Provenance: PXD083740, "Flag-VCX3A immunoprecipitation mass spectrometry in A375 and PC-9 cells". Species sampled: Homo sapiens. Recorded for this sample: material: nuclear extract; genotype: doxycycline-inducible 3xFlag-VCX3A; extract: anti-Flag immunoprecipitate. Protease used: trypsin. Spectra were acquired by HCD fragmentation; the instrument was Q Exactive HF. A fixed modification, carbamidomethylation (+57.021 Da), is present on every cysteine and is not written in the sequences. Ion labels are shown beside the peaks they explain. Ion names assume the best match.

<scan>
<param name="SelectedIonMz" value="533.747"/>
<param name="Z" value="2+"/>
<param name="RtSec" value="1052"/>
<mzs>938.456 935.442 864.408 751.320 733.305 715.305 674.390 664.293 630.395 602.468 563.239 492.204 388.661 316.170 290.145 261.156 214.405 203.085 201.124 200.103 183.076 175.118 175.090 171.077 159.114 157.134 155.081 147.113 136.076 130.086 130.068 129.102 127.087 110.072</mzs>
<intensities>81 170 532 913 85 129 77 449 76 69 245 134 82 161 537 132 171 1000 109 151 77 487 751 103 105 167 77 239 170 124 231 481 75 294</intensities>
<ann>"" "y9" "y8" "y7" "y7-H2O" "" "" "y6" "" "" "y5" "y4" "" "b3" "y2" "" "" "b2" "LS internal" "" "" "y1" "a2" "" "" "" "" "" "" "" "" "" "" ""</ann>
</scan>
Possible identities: {"MALSTASDDR": "99%"}
Mods: none
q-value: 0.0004
From protein: Glypican-1 (GPC1, P35052)